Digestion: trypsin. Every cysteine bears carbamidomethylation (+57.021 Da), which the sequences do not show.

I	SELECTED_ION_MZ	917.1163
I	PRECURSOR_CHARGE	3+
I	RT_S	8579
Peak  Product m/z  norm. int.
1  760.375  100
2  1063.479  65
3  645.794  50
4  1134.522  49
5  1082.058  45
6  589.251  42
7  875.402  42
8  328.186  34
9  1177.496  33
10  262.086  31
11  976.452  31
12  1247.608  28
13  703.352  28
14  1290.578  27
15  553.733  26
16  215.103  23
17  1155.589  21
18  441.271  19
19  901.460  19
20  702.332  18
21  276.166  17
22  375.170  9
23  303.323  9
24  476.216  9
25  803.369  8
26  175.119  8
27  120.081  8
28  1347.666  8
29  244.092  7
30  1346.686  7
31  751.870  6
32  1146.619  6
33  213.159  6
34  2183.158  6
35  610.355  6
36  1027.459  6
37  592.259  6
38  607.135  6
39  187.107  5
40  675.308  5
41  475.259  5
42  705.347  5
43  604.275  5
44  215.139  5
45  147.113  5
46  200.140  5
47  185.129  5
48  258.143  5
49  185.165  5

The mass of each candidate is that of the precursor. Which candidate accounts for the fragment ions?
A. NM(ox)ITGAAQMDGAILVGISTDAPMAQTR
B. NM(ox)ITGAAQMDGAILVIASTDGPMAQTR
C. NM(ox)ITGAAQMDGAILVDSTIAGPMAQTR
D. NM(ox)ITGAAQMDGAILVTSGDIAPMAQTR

B, sequence NM(ox)ITGAAQMDGAILVIASTDGPMAQTR.

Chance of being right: 0.99
Labelled peaks: 175.119 = y1, 185.129 = internal AI, 185.165 = internal LV-CO, 213.159 = internal LV, 215.139 = internal IT, 244.092 = internal DGA, 262.086 = b2, 276.166 = y2, 375.170 = b3, 475.259 = y4, 476.216 = b4, 604.275 = b6, 675.308 = b7, 703.352 = y6, 760.375 = y7, 803.369 = b8, 875.402 = y8, 976.452 = y9, 1063.479 = y10, 1134.522 = y11, 1177.496 = b12, 1247.608 = y12, 1290.578 = b13, 1346.686 = y13